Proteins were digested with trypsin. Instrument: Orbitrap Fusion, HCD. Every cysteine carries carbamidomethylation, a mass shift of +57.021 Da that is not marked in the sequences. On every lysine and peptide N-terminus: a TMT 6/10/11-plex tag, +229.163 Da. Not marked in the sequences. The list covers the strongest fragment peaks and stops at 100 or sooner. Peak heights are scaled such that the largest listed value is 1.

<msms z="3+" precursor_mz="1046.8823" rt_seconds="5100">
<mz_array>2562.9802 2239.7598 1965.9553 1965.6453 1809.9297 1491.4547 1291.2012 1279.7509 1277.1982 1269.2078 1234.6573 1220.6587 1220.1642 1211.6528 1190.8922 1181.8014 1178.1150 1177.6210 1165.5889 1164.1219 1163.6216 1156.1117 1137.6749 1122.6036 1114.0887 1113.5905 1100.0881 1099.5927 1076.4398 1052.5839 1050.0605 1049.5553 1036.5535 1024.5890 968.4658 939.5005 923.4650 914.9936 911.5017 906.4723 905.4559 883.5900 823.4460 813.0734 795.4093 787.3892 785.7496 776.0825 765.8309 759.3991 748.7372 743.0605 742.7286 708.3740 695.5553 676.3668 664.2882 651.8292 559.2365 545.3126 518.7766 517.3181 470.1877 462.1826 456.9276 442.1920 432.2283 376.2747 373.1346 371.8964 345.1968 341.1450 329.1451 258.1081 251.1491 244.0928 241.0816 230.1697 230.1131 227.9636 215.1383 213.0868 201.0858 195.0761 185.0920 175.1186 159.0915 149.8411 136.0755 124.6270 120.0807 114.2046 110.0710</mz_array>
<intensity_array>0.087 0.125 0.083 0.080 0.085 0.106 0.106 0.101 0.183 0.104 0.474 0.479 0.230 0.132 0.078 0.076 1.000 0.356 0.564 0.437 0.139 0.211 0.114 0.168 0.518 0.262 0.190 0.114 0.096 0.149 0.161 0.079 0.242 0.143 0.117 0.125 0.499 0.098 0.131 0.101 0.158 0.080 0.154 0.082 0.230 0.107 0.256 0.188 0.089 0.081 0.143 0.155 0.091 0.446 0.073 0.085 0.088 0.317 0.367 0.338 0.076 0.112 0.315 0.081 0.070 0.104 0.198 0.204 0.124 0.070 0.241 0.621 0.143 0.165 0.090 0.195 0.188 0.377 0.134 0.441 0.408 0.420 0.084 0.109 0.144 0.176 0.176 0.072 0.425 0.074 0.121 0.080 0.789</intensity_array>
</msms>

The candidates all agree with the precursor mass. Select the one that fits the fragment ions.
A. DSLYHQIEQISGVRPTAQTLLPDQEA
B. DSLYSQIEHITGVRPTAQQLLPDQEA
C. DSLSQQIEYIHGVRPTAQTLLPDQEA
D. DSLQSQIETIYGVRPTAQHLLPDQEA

B, sequence DSLYSQIEHITGVRPTAQQLLPDQEA.

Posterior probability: 0.99
Fragment annotation: 110.0710: Imm-H, 341.1450: int PDQ, 1165.5889: b8+, 1114.0887: b18++ M+1, 923.4650: b6+, 708.3740: b4+, 136.0755: Imm-Y, 230.1697: tag ion, 559.2365: y5+, 1177.6210: b19++, 545.3126: b3+, 651.8292: b9++, 470.1877: int PDQE, 1113.5905: b18++, 1036.5535: b7+, 345.1968: b1+, 795.4093: b5+, 432.2283: b2+, 1100.0881: y20-H2O++ M+1, 1050.0605: b17++ M+1, 905.4559: b6-H2O+, 329.1451: y3-H2O+, 1163.6216: y21-H2O++, 373.1346: int DQE, 1099.5927: y20-H2O++, 517.3181: a3+, 906.4723: b14-NH3++, 914.9936: b14++, 201.0858: y2-H2O+, 462.1826: y4+, 1049.5553: b17++